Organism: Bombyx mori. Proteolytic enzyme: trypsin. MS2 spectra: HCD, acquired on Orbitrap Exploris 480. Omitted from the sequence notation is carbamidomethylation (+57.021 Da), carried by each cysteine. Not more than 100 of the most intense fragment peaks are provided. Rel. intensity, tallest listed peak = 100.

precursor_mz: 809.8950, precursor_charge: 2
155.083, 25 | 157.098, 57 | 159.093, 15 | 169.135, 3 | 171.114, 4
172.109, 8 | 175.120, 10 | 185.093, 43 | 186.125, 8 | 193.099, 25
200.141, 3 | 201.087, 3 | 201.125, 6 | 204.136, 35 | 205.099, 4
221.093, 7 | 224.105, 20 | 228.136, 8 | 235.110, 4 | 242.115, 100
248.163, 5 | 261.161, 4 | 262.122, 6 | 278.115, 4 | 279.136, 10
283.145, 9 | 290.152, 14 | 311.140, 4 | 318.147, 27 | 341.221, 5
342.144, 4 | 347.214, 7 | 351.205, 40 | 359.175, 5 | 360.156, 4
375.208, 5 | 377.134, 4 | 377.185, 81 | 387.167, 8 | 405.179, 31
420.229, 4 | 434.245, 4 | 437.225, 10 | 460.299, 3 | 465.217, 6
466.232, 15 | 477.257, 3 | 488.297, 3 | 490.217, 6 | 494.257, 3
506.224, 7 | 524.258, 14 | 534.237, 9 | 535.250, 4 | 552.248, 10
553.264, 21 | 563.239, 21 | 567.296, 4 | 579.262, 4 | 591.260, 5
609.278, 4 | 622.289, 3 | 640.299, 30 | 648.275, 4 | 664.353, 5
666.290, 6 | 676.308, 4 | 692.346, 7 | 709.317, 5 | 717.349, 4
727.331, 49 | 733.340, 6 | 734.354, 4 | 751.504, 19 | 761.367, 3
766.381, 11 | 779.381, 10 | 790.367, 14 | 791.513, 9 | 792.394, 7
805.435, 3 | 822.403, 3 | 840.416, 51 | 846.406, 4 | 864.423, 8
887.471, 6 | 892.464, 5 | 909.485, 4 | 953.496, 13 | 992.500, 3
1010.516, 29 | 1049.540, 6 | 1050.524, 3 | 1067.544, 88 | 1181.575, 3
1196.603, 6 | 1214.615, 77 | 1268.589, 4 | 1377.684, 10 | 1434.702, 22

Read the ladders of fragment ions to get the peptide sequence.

The neutral mass is 1617.775 Da for the 2+ precursor at m/z 809.8950.

y-ion ladder, read starting at the C-terminus, from H2O plus a proton (19.018):
y2 204.136: +185.118 = tentatively G + K, order unknown
y3 351.205: +147.069 = F
y4 466.232: +115.027 = D
y5 553.264: +87.032 = S
y6 640.299: +87.035 = S
y7 727.331: +87.032 = S
y8 840.416: +113.085 = L/I
y9 953.496: +113.080 = L/I
y10 1010.516: +57.020 = G
y11 1067.544: +57.028 = G
y12 1214.615: +147.071 = F
y13 1377.684: +163.069 = Y
y14 1434.702: +57.018 = G
Interval from the last y ion to the full peptide (MH+): 184.08 = tentatively P + S, order unknown

b fragments, read from the N-terminus, starting with one proton (1.007):
b2 185.093: +184.086 = tentatively P + S, order unknown
b3 242.115: +57.022 = G
b4 405.179: +163.064 = Y
b5 552.248: +147.069 = F
b 666.290: +114.042 = tentatively N, or G + G
b 779.381: +113.091 = L/I
b 892.464: +113.083 = L/I
b 1268.589: +376.125 = an unassigned stretch
How far from the last b ion to MH+ minus water? 332.18 = an unassigned stretch

The steps fix <184.086>GYFGGLLSSSDF<185.118>, where a mass stands for residues that they leave open. L is written for L/I.

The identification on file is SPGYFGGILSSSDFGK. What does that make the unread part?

- SP: calculated 184.085, observed 184.086
- GK: calculated 185.116, observed 185.118
Total: 1617.767 Da calculated, 1617.775 Da from the precursor.

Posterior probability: 0.99
Fragment assignments:
155.08  int(PG)
157.10  a_2
171.11  int(GI)
185.09  b_2
186.13  y_2-H2O
193.10  int(GY-CO)
201.13  int(LS)
204.14  y_2
205.10  int(FG)
221.09  int(GY)
224.11  b_3-H2O
228.14  int(GGI)
242.12  b_3
262.12  int(FGG)
283.15  int(YF-CO)
311.14  int(YF)
318.15  int(PGY)
341.22  int(GGIL)
351.21  y_3
375.21  int(FGGI)
377.13  int(SSSD)
377.19  a_4
387.17  b_4-H2O
405.18  b_4
465.22  int(PGYF)
466.23  y_4
477.26  y_9^2
534.24  b_5-H2O
535.25  y_5-H2O
552.25  b_5
553.26  y_5
579.26  int(PGYFGG)
591.26  b_6-H2O
622.29  y_6-H2O
640.30  y_6
666.29  b_7
709.32  y_7-H2O
727.33  y_7
761.37  b_8-H2O
766.38  y_15^2
779.38  b_8
822.40  y_8-H2O
840.42  y_8
892.46  b_9
953.50  y_9
1010.52  y_10
1049.54  y_11-H2O
1050.52  y_11-NH3
1067.54  y_11
1196.60  y_12-H2O
1214.62  y_12
1268.59  b_13
1377.68  y_13
1434.70  y_14